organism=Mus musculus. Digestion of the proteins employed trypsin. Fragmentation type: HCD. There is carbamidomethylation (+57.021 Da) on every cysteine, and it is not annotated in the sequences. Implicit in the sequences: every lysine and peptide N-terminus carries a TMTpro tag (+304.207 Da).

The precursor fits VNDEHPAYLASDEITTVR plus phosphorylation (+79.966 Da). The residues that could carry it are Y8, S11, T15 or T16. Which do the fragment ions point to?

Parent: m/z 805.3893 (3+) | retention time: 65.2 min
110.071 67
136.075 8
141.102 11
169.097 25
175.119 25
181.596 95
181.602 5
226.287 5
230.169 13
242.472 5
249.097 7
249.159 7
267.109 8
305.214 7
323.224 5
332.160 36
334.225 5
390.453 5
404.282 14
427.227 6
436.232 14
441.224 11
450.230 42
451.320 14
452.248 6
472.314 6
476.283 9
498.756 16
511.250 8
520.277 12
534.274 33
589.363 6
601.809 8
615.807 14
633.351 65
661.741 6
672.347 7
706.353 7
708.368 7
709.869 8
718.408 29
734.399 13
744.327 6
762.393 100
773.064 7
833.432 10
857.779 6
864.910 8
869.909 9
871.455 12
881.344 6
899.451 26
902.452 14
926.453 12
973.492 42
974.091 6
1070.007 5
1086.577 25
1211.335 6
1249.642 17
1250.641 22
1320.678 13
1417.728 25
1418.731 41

The peptide is VNDEHPAYLAS(+79.97)DEITTVR, with the modification on S11. It is S11, and not Y8, that fits b8++ at 615.807 and b9++ at 672.347. ion(s): y4 at 476.283, y6 at 718.408 and y7 at 833.432 | fits: S11 | does not fit: T15. The evidence from y4 at 476.283, y6 at 718.408 and y7 at 833.432 fits S11 and not T16.

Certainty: firm
Annotation: b4 762.393 | immonium H 110.071 | b3 633.351 | y9-H3PO4 973.492 | b5++ 450.230 | y13-H3PO4 13C 1418.731 | internal PAY 332.160 | b7++ 534.274 | y6 718.408 | b5 899.451 | internal PA 169.097 | y13-H3PO4 1417.728 | y10-H3PO4 1086.577 | y1 175.119 | y11-H3PO4 13C 1250.641 | y11-H3PO4 1249.642 | b6++ 498.756 | b8++ 615.807 | b1 404.282 | y8-H3PO4 902.452 | a4 734.399 | y12-H3PO4 1320.678 | a5 871.455 | internal PA-CO 141.102 | b5-H2O++ 441.224 | y7 833.432 | y4 476.283 | internal EH 267.109 | immonium Y 136.075 | intact tag 305.214 | internal EH-H2O 249.097 | b9++ 672.347 | y5 589.363